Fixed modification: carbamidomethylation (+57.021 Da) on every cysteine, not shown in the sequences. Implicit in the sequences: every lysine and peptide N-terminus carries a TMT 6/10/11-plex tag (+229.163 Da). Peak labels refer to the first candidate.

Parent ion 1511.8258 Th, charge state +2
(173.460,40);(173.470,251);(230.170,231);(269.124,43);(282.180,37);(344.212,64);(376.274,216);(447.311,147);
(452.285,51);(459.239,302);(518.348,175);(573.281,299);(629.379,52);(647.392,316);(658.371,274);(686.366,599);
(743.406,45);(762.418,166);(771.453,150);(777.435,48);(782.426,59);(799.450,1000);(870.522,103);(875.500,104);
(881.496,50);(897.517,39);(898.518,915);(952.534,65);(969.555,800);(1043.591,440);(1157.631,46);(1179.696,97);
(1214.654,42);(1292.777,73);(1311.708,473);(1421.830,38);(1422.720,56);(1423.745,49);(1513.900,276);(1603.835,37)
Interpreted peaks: y1 +K = 376.274, y2 +A = 447.311, y3 +A = 518.348, y4 +E = 647.392, y5 +D = 762.418, y6 +L = 875.500, y8 +PA = 1043.591, y9 +N = 1157.631, y10 +G = 1214.654, y11 +P = 1311.708, b1 +N = 344.212, b2 +D = 459.239, b3 +N = 573.281, b4 +L = 686.366, b5 +L = 799.450, b6 +V = 898.518, b7 +A = 969.555, b9 +PL = 1179.696, b10 +I = 1292.777, y4-18 = 629.379, b5-17 = 782.426, b6-17 = 881.496, b7-17 = 952.534, a4 = 658.371, a5 = 771.453, a6 = 870.522, int. PGN = 269.124, int. APL = 282.180, int. PLIQ = 452.285, int. PLIQYQ = 743.406, intact tag = 230.170
Plausible peptides:
* NDNLLVAPLIQYQPGNPALDEAAK [confident]
Mods: only the fixed ones; Matched intensity: 90%; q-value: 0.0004; Source protein: Putative FAD binding protein (CTHT_0046740, G0S9Q6); Protein positions: 425-448; Organism: Chaetomium thermophilum; Measured neutral mass: 3021.637 Da

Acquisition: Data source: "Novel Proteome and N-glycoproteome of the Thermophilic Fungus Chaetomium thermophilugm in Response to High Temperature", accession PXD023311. The sample derives from Thermochaetoides thermophila. Cleaved with trypsin. The instrument in this experiment was Q Exactive Plus; ions were fragmented by HCD.